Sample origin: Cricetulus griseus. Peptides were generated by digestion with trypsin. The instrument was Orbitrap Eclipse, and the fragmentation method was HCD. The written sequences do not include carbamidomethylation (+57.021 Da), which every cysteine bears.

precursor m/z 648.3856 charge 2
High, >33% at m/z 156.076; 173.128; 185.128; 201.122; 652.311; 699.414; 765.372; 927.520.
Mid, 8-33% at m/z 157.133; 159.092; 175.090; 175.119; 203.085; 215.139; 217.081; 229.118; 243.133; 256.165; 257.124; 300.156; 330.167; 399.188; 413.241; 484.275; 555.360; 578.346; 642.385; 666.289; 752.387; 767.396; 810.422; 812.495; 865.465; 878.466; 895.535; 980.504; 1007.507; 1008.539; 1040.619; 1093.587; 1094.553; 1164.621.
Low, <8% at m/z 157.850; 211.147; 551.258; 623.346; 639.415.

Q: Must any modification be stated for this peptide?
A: No.

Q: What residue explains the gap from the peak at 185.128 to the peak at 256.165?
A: Subtraction gives 71.037, which matches the residue mass of alanine (A) (71.037).

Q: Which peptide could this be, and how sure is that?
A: ALALDLGSPAVLR
Chance of being right: 0.99
Runners-up: none close

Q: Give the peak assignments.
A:
699.414 → y7
927.520 → y9
185.128 → b2
256.165 → b3
157.133 → a2
812.495 → y8
555.360 → y5
642.385 → y6
300.156 → internal ALD
1040.619 → y10
413.241 → internal LALD
175.119 → y1
484.275 → b5

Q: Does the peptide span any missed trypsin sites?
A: Count: 0.

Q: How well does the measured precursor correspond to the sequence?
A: The m/z calculates to 648.3877, so the error is -3.3 ppm.

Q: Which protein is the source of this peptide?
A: Rho guanine nucleotide exchange factor 40 (H671_1g2249, A0A061IP88), residues 920 to 932 (not unique: other genes encoding it, 2).